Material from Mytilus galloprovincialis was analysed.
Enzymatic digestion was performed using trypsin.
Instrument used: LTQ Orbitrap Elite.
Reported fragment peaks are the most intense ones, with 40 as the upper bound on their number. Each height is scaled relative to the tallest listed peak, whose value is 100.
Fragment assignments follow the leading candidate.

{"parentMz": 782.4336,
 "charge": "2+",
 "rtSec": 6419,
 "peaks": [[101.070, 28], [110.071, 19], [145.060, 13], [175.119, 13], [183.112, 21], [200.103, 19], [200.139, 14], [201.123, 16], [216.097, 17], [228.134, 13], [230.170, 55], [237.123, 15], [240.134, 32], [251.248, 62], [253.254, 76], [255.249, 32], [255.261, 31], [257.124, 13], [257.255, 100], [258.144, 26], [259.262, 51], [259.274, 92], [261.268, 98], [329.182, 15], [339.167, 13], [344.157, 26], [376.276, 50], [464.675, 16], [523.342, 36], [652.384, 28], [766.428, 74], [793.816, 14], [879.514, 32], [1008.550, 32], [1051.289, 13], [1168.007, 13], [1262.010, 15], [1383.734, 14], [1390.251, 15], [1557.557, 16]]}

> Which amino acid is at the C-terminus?
K = lysine.

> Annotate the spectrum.
101.07,imm. Q
183.11,b2-H2O
201.12,b2
216.10,int. SGA
230.17,intact tag
240.13,b3-H2O
257.12,int. GAQ
258.14,b3
329.18,b4
344.16,int. SGAQ
376.28,y1
523.34,y2
652.38,y3
766.43,y4
879.51,y5
1008.55,y6

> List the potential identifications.
ISGAQVEINEFK[+229.1629]
Match confidence: 99%

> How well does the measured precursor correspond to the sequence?
Theoretical m/z = 782.4326, thus error = +1.2 ppm.

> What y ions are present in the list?
y1, y2, y3, y4, y5 and y6.

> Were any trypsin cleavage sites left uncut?
Zero missed sites.

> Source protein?
SLIT-ROBO Rho GTPase activating protein (MGAL_10B058231, A0A8B6C944), residues 529 to 540.